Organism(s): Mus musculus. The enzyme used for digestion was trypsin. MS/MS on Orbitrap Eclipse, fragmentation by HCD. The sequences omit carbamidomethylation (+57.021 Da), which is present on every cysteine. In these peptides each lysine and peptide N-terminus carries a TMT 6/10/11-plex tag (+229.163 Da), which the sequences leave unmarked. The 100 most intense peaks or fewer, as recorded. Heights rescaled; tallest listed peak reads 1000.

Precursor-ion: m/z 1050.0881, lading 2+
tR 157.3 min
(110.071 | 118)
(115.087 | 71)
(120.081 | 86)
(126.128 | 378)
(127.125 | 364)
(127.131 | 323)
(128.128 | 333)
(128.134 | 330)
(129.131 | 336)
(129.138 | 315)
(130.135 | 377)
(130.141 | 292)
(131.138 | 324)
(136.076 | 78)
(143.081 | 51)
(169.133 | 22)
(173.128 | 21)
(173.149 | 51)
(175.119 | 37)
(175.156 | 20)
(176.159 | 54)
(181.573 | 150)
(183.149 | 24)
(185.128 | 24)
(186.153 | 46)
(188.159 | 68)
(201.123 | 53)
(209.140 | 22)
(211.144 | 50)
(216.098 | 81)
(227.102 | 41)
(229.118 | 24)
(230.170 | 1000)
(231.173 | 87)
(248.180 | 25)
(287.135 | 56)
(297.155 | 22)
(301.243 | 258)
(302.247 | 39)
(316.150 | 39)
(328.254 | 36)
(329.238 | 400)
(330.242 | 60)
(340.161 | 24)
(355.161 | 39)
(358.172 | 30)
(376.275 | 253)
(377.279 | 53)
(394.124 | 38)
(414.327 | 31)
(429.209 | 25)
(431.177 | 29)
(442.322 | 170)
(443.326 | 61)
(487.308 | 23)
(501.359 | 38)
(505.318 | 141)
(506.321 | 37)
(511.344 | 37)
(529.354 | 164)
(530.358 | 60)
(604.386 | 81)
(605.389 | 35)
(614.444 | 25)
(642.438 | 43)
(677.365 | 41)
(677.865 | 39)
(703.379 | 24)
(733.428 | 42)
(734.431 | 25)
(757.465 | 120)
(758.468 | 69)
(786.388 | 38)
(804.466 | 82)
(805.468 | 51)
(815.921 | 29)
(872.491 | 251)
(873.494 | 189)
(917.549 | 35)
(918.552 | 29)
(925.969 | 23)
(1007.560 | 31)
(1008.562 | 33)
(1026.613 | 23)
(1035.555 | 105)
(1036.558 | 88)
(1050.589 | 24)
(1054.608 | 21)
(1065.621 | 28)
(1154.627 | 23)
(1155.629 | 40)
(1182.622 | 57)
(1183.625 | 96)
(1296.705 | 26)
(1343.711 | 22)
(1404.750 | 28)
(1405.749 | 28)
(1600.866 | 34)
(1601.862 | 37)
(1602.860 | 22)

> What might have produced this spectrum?
VLSLDDYFIAEVEK 0.99

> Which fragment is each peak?
376.28 y1, 505.32 y2, 604.39 y3, 733.43 y4, 804.47 y5, 917.55 y6, 329.24 b1, 442.32 b2, 529.35 b3, 642.44 b4, 757.47 b5, 872.49 b6, 1035.56 b7, 1182.62 b8, 487.31 y2-H2O, 511.34 b3-H2O, 301.24 a1, 414.33 a2, 501.36 a3, 614.44 a4, 1007.56 a7, 1154.63 a8, 173.13 LS-CO internal, 185.13 IA internal, 201.12 LS internal, 229.12 LD internal, 316.15 SLD internal, 394.12 DDY internal, 431.18 SLDD internal, 120.08 imm(F), 136.08 imm(Y), 230.17 intact tag, 126.13 reporter, 127.13 reporter, 127.13 reporter, 128.13 reporter, 128.13 reporter, 129.13 reporter, 129.14 reporter, 130.14 reporter, 130.14 reporter, 131.14 reporter, 231.17 intact tag 13C, 302.25 a1 13C, 330.24 b1 13C, 377.28 y1 13C, 443.33 b2 13C, 506.32 y2 13C, 530.36 b3 13C, 605.39 y3 13C, 734.43 y4 13C, 758.47 b5 13C, 805.47 y5 13C, 873.49 b6 13C, 918.55 y6 13C, 1008.56 a7 13C, 1036.56 b7 13C

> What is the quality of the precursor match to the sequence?
The mass error is +0.6 ppm, as the calculated m/z is 1050.0875.

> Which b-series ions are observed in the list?
b1, b2, b3, b4, b5, b6, b7 and b8.